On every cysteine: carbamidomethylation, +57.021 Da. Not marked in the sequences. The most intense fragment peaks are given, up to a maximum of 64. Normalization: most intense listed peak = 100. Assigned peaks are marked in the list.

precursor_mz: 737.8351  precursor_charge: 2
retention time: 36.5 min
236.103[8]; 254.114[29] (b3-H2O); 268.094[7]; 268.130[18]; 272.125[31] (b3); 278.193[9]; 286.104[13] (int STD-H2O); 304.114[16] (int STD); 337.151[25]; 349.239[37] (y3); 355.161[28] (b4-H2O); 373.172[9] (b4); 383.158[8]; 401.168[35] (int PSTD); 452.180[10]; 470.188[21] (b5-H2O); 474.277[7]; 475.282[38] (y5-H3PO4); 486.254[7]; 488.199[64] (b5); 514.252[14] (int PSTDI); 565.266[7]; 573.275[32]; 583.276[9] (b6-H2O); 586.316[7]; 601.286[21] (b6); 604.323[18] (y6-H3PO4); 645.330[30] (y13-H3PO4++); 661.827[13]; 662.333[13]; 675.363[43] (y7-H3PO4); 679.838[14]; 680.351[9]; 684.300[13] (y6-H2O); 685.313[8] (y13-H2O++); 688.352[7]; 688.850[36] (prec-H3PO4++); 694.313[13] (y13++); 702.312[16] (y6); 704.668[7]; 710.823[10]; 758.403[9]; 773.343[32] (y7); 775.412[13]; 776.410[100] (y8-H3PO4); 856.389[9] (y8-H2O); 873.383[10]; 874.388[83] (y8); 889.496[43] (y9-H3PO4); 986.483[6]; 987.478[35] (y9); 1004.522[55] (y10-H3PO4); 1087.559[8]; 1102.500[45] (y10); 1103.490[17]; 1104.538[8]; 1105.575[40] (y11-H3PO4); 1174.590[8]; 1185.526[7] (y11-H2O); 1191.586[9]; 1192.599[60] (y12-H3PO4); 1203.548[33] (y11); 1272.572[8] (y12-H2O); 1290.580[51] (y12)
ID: SPSTDITAEGS[Phospho]PTK[Label:2H(4)]
Match confidence: confident, 99%
Chemical formula: C57H92[2H]4N15O28P
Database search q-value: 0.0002
Taxon: Homo sapiens
Residues the ladder does not order: E9-S11, P12-K14

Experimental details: Taxon: Homo sapiens. Recorded for this sample: strain: Jurkat (CD22BBz CAR clone) co-incubated with NALM6; material: cells; time: 15 min co-incubation; extract: phosphopeptides (TiO2 and Fe-NTA enrichment); fraction: high pH fraction 6. The digest was prepared with trypsin. Instrument: Q Exactive HF-X, HCD.